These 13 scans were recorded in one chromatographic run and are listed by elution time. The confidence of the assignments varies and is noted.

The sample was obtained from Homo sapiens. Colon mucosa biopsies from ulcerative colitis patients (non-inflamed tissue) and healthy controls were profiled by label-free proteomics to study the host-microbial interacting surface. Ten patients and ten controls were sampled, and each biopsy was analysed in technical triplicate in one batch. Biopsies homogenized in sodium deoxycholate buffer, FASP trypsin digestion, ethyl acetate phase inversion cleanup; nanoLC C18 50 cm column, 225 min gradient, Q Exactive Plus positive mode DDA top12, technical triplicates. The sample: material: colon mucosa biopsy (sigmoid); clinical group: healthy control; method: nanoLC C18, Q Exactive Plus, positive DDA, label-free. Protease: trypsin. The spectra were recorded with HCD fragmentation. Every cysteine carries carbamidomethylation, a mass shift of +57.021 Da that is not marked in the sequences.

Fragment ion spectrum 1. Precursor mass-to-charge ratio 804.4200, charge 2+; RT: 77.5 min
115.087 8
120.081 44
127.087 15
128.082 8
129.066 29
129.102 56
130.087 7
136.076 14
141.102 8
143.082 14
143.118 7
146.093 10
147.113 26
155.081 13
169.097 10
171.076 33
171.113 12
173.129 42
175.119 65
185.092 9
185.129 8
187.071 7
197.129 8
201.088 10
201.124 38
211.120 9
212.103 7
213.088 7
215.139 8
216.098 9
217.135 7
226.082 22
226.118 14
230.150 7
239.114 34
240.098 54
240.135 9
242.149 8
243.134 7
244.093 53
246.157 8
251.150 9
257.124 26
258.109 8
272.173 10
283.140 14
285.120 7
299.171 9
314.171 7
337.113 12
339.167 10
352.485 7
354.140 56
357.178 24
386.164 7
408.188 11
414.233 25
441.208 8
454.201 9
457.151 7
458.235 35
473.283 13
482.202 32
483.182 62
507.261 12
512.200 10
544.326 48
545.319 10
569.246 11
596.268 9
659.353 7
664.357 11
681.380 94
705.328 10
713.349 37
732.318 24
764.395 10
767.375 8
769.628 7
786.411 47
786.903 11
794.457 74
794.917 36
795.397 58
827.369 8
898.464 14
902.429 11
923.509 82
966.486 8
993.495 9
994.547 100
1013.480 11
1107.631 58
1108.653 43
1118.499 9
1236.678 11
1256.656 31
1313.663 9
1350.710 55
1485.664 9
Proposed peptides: {"QQNELAELHANLAR picked at isotope +1": "90%"}
Modifications: none; Chemical formula: C67H111N23O23; Matched intensity: 54%
Peak labels:
y(1)	175.119
y(2)	246.157
y(4)	473.283
y(5)	544.326
y(6)	681.380
y(7)	794.457
y(8)	923.509
y(9)	994.547
y(10)	1107.631
y(11)	1236.678
y(12)	1350.710
b(2)	257.124
y(6)-17	664.357
y(10)-18(2+)	545.319
b(2)-18	239.114
b(2)-17	240.098
b(3)-17	354.140
b(4)-18	482.202
b(4)-17	483.182
b(5)-17	596.268
p-18(2+)	794.917
p-17(2+)	795.397
internal LA	185.129
internal AE	201.088
internal EL-28	215.139
internal NE-28	216.098
internal NE-18	226.082
internal EL	243.134
internal NE	244.093
internal LH	251.150
internal ANL	299.171
internal ELA	314.171
internal NEL-18	339.167
internal NEL	357.178

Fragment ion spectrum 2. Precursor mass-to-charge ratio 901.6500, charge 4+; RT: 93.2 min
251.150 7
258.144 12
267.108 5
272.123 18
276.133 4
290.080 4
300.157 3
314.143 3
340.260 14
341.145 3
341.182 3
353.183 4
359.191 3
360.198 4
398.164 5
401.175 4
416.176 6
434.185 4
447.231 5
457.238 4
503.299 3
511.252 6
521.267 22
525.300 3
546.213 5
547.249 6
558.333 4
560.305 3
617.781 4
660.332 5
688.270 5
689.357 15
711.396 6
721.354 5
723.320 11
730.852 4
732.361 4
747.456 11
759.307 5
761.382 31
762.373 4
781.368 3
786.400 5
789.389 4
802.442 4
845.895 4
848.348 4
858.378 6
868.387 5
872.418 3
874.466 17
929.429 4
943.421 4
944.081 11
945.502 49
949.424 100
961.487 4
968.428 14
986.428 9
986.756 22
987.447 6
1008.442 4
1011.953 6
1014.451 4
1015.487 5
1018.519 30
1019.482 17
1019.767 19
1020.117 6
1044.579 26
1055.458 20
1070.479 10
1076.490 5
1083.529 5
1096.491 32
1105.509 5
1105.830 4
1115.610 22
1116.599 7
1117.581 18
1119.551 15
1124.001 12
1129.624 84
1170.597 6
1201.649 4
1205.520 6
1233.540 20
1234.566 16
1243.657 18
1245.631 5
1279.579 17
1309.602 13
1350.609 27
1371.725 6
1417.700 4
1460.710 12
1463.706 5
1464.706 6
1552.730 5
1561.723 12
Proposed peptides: {"STTSGLVEESTTYHSSPGSTQTMHFPESDTTSGR picked at isotope +1": "90%"}
Modifications: none; Chemical formula: C148H228N42O61S; Matched intensity: 29%
Peak labels:
y(5)	521.267
y(7)	723.320
y(9)	949.424
y(10)	1096.491
y(11)	1233.540
y(18)(2+)	968.428
y(19)(2+)	1011.953
y(20)(2+)	1055.458
y(21)(2+)	1124.001
y(22)(2+)	1205.520
y(26)(3+)	943.421
y(27)(3+)	986.428
b(5)	434.185
b(3)-18	272.123
b(5)-18	416.176
internal SGL	258.144
internal TSGL	359.191
y(27)(3+) isotope	986.756

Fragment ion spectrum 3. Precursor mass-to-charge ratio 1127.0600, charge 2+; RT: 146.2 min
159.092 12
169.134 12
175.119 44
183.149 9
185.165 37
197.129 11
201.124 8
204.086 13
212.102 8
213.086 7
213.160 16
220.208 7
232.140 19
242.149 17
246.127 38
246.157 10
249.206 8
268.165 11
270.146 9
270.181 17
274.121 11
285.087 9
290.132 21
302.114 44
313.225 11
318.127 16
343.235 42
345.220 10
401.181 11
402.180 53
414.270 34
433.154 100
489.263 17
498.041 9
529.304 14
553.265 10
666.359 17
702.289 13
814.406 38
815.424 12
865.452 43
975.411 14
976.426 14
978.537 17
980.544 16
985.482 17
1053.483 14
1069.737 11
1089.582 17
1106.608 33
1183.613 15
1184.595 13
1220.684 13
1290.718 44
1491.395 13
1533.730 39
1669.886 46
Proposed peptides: {"MWDLSSNQAIQIAQHDAPVK picked at isotope +1": "85%"}
Modifications: none; Chemical formula: C98H154N28O31S; Matched intensity: 33%
Peak labels:
y(3)	343.235
y(4)	414.270
y(5)	529.304
y(6)	666.359
y(8)	865.452
y(9)	978.537
y(12)	1290.718
b(2)	318.127
b(3)	433.154
b(6)-18	702.289
a(2)	290.132
internal APV	268.165
internal SNQA	401.181
Imm-W	159.092

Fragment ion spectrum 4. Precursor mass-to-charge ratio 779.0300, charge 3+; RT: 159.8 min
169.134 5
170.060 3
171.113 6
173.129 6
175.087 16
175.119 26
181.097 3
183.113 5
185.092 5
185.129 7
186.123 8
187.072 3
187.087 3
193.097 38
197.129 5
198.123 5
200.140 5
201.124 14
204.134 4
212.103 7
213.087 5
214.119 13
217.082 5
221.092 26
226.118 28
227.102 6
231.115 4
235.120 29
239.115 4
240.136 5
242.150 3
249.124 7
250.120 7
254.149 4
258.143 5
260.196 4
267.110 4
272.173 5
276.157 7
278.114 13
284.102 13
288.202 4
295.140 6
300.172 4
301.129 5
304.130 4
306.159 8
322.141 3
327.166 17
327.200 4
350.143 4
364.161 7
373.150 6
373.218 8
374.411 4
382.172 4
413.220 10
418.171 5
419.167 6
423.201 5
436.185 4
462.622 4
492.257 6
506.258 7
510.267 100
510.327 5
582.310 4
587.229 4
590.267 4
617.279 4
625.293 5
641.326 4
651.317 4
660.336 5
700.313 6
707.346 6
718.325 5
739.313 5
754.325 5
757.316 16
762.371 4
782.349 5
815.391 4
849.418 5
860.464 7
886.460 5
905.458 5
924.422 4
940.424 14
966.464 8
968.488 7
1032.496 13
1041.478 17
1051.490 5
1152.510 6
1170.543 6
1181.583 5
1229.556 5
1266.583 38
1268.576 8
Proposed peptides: {"GYIWN[+0.9840]YGTLPQTWEDPHEK": "65%", "GYIWNYGTLPQTWEDPHEK picked at isotope +1": "35%"}
Peak labels (first sequence):
y(2)	276.157
y(3)	413.220
y(4)	510.267
y(5)	625.293
y(6)	754.325
y(7)	940.424
y(8)	1041.478
y(10)	1266.583
b(2)	221.092
y(2)-18	258.143
y(4)-18	492.257
y(9)-17	1152.510
b(5)-18	617.279
b(9)-18	1051.490
a(2)	193.097
internal YGT-18	304.130
internal YGT	322.141
internal PQT	327.166
internal PHE	364.161
internal PQTWED	757.316

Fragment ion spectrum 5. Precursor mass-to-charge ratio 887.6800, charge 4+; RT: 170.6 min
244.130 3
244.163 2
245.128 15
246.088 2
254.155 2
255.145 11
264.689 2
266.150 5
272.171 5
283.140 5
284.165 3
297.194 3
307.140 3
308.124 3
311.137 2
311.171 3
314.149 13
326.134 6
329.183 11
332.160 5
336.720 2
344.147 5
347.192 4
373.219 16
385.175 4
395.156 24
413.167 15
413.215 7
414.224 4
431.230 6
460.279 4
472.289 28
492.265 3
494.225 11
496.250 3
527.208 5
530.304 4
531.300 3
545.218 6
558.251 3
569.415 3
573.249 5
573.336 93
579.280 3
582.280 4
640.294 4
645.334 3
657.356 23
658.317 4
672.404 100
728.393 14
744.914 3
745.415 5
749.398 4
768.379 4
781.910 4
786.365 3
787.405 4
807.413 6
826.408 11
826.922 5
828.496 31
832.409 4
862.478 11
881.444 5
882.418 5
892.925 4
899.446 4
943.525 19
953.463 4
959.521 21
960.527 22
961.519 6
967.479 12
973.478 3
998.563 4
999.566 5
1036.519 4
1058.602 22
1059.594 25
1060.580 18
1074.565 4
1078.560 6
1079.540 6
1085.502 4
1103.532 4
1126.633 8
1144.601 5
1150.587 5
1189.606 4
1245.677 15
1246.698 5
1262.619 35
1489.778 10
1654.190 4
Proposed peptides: {"LDDNSIQLFGPGIQPHHCDLTN[+0.9840]MDGVVTVTPR": "60%", "LDDNSIQLFGPGIQ[+0.9840]PHHCDLTNMDGVVTVTPR": "20%", "LDDNSIQLFGPGIQPHHCDLTNMDGVVTVTPR picked at isotope +1": "10%"}
Peak labels (first sequence):
y(2)	272.171
y(3)	373.219
y(4)	472.289
y(5)	573.336
y(6)	672.404
y(8)	828.496
y(9)	943.525
y(10)	1074.565
y(11)	1189.606
b(3)	344.147
b(5)	545.218
b(7)	786.365
b(8)	899.446
b(10)	1103.532
y(2)-17	255.145
b(3)-18	326.134
b(5)-18	527.208
b(6)-18	640.294
b(8)-18	881.444
b(8)-17	882.418
internal SIQ-18	311.171
internal SIQ	329.183

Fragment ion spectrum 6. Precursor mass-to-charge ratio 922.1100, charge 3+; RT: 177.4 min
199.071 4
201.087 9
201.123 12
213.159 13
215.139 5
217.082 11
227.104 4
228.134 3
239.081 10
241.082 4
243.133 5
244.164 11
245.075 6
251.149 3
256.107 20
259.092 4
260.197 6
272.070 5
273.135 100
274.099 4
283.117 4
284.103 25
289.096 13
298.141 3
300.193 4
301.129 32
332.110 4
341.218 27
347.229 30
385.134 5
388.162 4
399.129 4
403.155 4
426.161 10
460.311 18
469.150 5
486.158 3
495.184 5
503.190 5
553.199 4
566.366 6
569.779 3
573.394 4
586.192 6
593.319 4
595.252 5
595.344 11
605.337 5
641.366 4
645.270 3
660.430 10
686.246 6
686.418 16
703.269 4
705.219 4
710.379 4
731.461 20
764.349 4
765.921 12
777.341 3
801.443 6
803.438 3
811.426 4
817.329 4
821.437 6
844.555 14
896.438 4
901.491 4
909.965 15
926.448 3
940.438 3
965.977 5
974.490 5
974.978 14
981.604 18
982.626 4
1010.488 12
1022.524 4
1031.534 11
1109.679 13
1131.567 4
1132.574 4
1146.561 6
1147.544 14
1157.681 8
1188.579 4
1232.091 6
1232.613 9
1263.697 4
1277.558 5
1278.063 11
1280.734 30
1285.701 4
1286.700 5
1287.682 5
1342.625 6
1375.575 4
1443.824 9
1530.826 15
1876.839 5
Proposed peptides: {"NWSDAELECQSYGNGAHLASILSLK picked at isotope +1": "90%"}
Modifications: only the fixed ones; Chemical formula: C119H183N33O41S; Matched intensity: 53%
Peak labels:
y(2)	260.197
y(3)	347.229
y(4)	460.311
y(5)	573.394
y(6)	660.430
y(7)	731.461
y(8)	844.555
y(9)	981.604
y(11)	1109.679
y(13)	1280.734
y(15)	1530.826
y(15)(2+)	765.921
y(17)(2+)	909.965
y(18)(2+)	974.490
y(22)(2+)	1188.579
y(23)(2+)	1232.091
b(2)	301.129
b(3)	388.162
b(4)	503.190
b(6)	703.269
y(13)-17	1263.697
y(16)-17(2+)	821.437
y(18)-17(2+)	965.977
y(19)-17(2+)	1022.524
b(2)-18	283.117
b(2)-17	284.103
b(4)-17	486.158
b(6)-17	686.246
a(2)	273.135
internal AE	201.087
internal SI	201.123
internal EL-28	215.139
internal EL	243.133
internal HL	251.149
internal CQ	289.096

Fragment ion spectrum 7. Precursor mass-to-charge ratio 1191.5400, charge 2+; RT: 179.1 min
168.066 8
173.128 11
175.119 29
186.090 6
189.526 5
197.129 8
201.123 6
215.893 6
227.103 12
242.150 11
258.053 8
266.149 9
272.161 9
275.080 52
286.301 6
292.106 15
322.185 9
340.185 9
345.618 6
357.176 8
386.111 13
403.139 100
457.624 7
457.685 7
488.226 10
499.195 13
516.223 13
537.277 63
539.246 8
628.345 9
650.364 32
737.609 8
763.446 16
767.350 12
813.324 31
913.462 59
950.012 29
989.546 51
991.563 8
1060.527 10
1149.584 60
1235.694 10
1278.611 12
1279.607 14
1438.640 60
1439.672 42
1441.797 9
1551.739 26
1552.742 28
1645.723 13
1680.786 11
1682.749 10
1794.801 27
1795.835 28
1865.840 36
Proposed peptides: {"CNQIANELCECPELLGSAFR picked at isotope +1": "90%"}
Modifications: only the fixed ones; Chemical formula: C98H157N29O34S3; Matched intensity: 69%
Peak labels:
y(1)	175.119
y(2)	322.185
y(5)	537.277
y(6)	650.364
y(7)	763.446
y(9)	989.546
y(10)	1149.584
y(11)	1278.611
y(12)	1438.640
y(13)	1551.739
y(14)	1680.786
y(15)	1794.801
y(16)	1865.840
b(2)	275.080
b(3)	403.139
b(4)	516.223
y(13)-18(2+)	767.350
b(2)-17	258.053
b(3)-17	386.111
b(4)-17	499.195
b(7)-17	813.324
a(4)	488.226
internal PE	227.103
internal QI	242.150
internal PEL	340.185
internal NEL	357.176
y(11) isotope	1279.607
y(13) isotope	1552.742

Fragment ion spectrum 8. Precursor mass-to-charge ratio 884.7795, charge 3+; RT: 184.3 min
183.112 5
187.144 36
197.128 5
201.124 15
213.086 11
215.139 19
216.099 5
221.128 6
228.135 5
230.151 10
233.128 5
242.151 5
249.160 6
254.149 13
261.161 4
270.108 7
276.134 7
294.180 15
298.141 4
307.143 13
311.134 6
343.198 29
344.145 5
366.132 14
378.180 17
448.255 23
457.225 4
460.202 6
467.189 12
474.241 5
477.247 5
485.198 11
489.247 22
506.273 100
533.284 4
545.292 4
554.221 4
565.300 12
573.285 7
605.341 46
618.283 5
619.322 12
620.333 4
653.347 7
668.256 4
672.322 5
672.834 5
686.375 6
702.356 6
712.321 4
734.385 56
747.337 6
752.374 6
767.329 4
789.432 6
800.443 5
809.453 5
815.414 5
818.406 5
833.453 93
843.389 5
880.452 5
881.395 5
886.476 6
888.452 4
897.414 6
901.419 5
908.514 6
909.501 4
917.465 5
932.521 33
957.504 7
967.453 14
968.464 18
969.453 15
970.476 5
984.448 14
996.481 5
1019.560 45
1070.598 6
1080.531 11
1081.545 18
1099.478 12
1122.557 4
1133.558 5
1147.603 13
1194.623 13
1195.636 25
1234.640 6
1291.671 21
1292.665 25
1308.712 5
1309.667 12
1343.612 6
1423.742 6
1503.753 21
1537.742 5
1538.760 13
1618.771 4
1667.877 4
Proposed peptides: {"TIQMGSFRINPDGSQSVVEVPYAR picked at isotope +1": "65%", "TIQMGSFRIN[+0.9840]PDGSQSVVEVPYAR": "20%"}
The extra dalton could be deamidation or an isotope peak.
Peak labels (first sequence):
y(4)	506.273
y(5)	605.341
y(6)	734.385
y(7)	833.453
y(8)	932.521
y(9)	1019.560
y(10)	1147.603
y(11)	1234.640
y(12)	1291.671
y(14)	1503.753
y(14)(2+)	752.374
b(2)	215.139
b(3)	343.198
b(4)	474.241
b(6)	618.283
y(4)-17	489.247
y(10)-18(2+)	565.300
y(20)-18(2+)	1080.531
b(2)-18	197.128
b(7)-18	747.337
b(12)-17(2+)	672.322
b(17)-17(2+)	901.419
a(2)	187.144
internal PD	213.086
internal SQ	216.099
internal IN	228.135
internal IQ	242.151
internal PDG	270.108
internal PDGSQ	485.198
y(12) isotope	1292.665

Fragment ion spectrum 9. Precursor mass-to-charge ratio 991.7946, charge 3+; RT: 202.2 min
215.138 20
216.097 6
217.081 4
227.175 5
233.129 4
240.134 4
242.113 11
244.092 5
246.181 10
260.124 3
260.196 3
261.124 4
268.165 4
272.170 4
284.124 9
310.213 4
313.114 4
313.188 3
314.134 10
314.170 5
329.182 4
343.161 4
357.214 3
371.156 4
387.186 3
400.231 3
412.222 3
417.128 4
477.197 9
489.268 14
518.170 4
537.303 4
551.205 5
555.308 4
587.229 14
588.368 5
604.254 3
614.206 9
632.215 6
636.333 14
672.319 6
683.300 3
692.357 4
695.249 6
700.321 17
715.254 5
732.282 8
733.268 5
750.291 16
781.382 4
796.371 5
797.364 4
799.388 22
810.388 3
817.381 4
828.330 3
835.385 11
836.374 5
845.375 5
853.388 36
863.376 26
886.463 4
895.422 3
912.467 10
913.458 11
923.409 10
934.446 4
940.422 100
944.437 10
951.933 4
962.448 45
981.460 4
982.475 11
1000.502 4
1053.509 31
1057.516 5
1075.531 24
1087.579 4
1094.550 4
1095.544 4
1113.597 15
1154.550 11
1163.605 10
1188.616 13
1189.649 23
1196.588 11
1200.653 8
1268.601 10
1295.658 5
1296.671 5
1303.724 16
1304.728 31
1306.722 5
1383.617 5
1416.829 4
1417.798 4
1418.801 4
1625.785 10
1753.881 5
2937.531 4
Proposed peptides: {"YPTDGSEIVLLTDGEDNTISGCFNEVK": "99%"}
Modifications: only the fixed ones; Chemical formula: C127H197N31O49S; Precursor mass error: +0.8 ppm; Matched intensity: 55%
Peak labels:
y(2)	246.181
y(4)	489.268
y(5)	636.333
y(6)	796.371
y(7)	853.388
y(8)	940.422
y(9)	1053.509
y(10)	1154.550
y(11)	1268.601
y(12)	1383.617
b(2)	261.124
b(4)	477.197
b(7)	750.291
b(8)	863.376
b(9)	962.448
b(10)	1075.531
b(11)	1188.616
y(3)-18	357.214
y(7)-18	835.385
y(7)-17	836.374
y(12)-18(2+)	683.300
b(7)-18	732.282
b(8)-18	845.375
b(9)-18	944.437
b(10)-18	1057.516
a(2)	233.129
a(9)	934.446
internal LT	215.138
internal NT	216.097
internal TD	217.081
internal LL	227.175
internal NE	244.092
internal PTD	314.134
internal NTI	329.182
internal NEV	343.161
internal PTDG	371.156
internal GSEI	387.186
internal DGED	417.128
internal PTDGSE	587.229

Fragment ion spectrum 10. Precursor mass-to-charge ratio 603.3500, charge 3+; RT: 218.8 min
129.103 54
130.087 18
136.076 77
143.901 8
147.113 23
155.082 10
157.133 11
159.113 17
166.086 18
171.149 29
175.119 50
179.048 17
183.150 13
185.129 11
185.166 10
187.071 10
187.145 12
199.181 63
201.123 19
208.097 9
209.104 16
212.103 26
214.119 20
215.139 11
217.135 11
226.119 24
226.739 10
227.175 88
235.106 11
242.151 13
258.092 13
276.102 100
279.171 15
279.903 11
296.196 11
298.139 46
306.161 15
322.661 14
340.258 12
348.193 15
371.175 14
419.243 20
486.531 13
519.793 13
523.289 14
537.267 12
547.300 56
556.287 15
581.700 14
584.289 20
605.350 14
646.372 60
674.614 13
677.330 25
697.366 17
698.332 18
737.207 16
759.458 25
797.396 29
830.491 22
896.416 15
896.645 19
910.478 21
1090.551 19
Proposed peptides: {"LIILAN[+0.9840]GGPQALVQIMR": "80%", "LIILANGGPQ[+0.9840]ALVQIMR": "5%"}
The fragments leave the site open.
Peak labels (first sequence):
y(1)	175.119
y(2)	306.161
y(3)	419.243
y(4)	547.300
y(5)	646.372
y(6)	759.458
y(7)	830.491
b(2)	227.175
b(3)	340.258
y(9)-17(2+)	519.793
a(2)	199.181
internal GGP	212.103

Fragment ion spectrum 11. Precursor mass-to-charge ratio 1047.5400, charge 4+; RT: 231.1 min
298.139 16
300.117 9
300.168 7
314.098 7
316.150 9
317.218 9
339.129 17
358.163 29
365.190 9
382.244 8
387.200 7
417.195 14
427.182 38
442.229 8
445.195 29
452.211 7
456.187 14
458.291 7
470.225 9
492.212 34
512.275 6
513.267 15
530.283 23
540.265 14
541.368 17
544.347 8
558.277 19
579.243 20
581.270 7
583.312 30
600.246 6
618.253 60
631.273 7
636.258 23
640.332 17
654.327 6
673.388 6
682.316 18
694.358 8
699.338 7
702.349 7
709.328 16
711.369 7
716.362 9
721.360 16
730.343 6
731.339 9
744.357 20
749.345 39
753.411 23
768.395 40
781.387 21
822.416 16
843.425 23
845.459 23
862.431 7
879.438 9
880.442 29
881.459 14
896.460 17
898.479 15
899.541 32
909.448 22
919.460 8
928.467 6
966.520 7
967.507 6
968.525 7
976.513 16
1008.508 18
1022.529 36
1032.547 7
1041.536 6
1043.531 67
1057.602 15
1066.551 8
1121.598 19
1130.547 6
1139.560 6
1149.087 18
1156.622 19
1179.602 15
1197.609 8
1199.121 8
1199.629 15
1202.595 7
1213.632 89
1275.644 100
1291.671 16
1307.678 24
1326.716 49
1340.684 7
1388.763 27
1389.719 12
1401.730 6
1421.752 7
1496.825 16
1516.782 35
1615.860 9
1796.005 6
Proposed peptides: {"FGTKLGSDIKLEDSLWVSLTDQHVQLPMAMTAENLAVK picked at isotope +1": "85%", "FGTKLGSDIKLEDSLWVSLTDQ[+0.9840]HVQLPMAMTAENLAVK": "5%"}
The extra dalton could be deamidation or an isotope peak.
Modifications: none; Chemical formula: C186H301N47O58S2; Matched intensity: 13%
Peak labels (first sequence):
y(3)	317.218
y(5)	544.347
y(6)	673.388
y(9)	976.513
y(12)	1275.644
y(14)	1516.782
y(15)	1615.860
y(21)(2+)	1149.087
y(23)(2+)	1291.671
b(13)-17(2+)	694.358

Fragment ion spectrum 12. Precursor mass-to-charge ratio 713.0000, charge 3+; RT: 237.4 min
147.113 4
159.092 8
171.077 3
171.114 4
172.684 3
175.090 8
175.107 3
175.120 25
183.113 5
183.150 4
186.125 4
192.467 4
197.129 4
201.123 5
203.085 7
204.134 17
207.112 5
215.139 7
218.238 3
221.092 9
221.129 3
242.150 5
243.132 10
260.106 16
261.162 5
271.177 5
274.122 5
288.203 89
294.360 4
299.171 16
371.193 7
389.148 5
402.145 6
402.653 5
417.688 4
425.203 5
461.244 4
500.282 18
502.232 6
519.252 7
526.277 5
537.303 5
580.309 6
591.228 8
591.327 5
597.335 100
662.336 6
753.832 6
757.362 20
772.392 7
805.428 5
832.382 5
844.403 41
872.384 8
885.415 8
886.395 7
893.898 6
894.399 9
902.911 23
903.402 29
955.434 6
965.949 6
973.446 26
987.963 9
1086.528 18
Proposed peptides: {"AMMQELQAFLESCPPDLR picked at isotope +1": "90%"}
Modifications: only the fixed ones; Chemical formula: C91H146N24O29S3; Matched intensity: 68%
Peak labels:
y(1)	175.120
y(2)	288.203
y(4)	500.282
y(5)	597.335
y(5)(2+)	299.171
y(6)	757.362
y(7)	844.403
y(8)	973.446
y(9)	1086.528
b(2)	203.085
b(5)	591.228
b(7)	832.382
b(8)	903.402
y(2)-17	271.177
y(5)-17	580.309
y(8)-18	955.434
b(8)-17	886.395
a(2)	175.090
internal EL-28	215.139
internal LQ	242.150
internal EL	243.132
internal MQ	260.106
internal FL	261.162
internal QEL	371.193
internal MQE	389.148
internal AFLE	461.244
internal MQEL	502.232

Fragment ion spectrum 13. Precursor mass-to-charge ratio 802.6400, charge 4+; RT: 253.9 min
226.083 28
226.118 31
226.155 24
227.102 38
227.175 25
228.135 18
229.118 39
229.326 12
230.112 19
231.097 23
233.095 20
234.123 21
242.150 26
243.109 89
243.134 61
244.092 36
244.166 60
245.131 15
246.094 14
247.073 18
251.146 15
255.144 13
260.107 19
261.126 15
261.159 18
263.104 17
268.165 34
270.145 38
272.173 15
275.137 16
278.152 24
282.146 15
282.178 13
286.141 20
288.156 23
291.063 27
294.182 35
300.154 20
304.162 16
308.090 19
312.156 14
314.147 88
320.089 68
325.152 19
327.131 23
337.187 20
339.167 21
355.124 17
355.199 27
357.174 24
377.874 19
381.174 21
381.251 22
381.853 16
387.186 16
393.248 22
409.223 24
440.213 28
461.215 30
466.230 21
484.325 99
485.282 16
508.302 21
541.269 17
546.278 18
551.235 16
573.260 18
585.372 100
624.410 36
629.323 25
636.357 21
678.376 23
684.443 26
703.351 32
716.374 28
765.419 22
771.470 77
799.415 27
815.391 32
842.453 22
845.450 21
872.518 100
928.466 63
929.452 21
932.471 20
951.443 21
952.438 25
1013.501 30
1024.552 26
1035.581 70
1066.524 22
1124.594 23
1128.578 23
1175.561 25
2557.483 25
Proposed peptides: {"NQAFIEMNTEEAANTMVNYYTSVTPVLR picked at isotope +1": "80%"}
Peak labels:
y(4)	484.325
y(5)	585.372
y(6)	684.443
y(7)	771.470
y(8)	872.518
y(9)	1035.581
b(2)	243.109
b(3)	314.147
b(4)	461.215
b(6)	703.351
b(2)-17	226.083
internal TSV-18	270.145
internal TSV	288.156